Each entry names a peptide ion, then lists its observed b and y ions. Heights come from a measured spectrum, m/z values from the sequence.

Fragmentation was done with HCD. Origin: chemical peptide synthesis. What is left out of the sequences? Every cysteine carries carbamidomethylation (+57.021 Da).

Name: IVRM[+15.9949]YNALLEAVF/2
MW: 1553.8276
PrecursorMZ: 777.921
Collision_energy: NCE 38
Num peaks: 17
166.086 18 y1
213.160 3 b2
265.155 17 y2
369.261 5 b3
397.205 19 b6^2
432.723 70 b7^2
489.266 31 b8^2
516.296 3 b4
545.807 7 b9^2
610.329 1 b10^2
679.360 3 b5
793.403 13 b6
864.440 91 b7
977.524 100 b8
1090.608 19 b9
1219.650 15 b10
1290.688 9 b11

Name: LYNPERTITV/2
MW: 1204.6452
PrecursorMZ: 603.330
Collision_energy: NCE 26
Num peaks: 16
118.086 6 y1
219.134 33 y2
277.155 44 b2
387.201 2 b6^2
391.198 25 b3
408.235 12 y7^2
437.725 4 b7^2
465.256 17 y8^2
544.790 9 b9^2
718.409 5 y6
815.462 100 y7
874.442 9 b7
929.505 86 y8
987.526 33 b8
1088.573 5 b9
1092.568 10 y9

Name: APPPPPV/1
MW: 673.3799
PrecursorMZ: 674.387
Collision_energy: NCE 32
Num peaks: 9
169.097 7 b2
215.139 15 y2
266.150 7 b3
312.192 52 y3
363.203 9 b4
409.245 50 y4
506.297 100 y5
557.308 5 b6
603.350 9 y6

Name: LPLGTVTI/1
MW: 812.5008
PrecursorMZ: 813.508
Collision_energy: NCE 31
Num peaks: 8
211.144 100 b2
233.150 34 y2
324.228 20 b3
381.250 34 b4
482.297 73 b5
581.366 50 b6
682.413 32 b7
700.424 95 y7

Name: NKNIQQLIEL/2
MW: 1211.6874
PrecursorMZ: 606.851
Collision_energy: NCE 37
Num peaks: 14
132.102 77 y1
261.145 21 y2
299.669 36 b5^2
357.188 26 b3
363.698 41 b6^2
374.229 5 y3
420.240 10 b7^2
470.272 38 b4
487.313 10 y4
598.331 54 b5
615.371 10 y5
726.389 100 b6
839.473 67 b7
952.557 13 b8

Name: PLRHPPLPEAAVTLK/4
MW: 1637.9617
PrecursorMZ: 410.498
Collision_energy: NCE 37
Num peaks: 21
147.113 45 y1
201.124 7 b5^3
211.144 6 b2
230.660 2 y4^2
252.656 3 b4^2
260.197 27 y2
301.182 49 b5^2
349.708 54 b6^2
361.245 45 y3
367.245 26 b3
406.250 100 b7^2
454.777 12 b8^2
460.313 30 y4
504.304 64 b4
519.298 31 b9^2
531.350 16 y5
554.817 11 b10^2
601.357 11 b5
602.387 9 y6
698.410 2 b6
811.494 41 b7

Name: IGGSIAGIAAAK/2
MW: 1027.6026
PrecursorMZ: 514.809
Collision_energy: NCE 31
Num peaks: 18
147.113 45 y1
171.113 38 b2
218.150 11 y2
228.134 14 b3
289.187 10 y3
315.166 25 b4
357.729 2 y8^2
360.224 17 y4
428.250 5 b5
458.267 9 y11^2
473.308 4 y5
530.330 47 y6
556.309 3 b7
601.367 78 y7
714.451 23 y8
801.483 11 y9
858.504 41 y10
915.526 100 y11

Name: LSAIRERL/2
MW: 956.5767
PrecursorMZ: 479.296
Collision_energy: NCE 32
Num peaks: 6
201.123 4 b2
288.203 2 y2
413.748 7 b7^2
417.246 1 y3
422.754 100 y7^2
670.388 3 b6

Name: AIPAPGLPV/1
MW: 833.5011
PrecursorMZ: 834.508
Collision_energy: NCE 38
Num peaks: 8
185.128 6 b2
215.139 100 y2
282.181 9 b3
328.223 5 y3
353.218 2 b4
482.297 16 y5
507.293 10 b6
620.377 1 b7

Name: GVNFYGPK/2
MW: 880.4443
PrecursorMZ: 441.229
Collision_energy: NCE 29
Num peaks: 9
136.074 2 Y immonium
147.113 2 y1
157.097 21 b2
244.166 15 y2
271.140 5 b3
301.187 30 y3
464.250 19 y4
611.319 19 y5
725.362 100 y6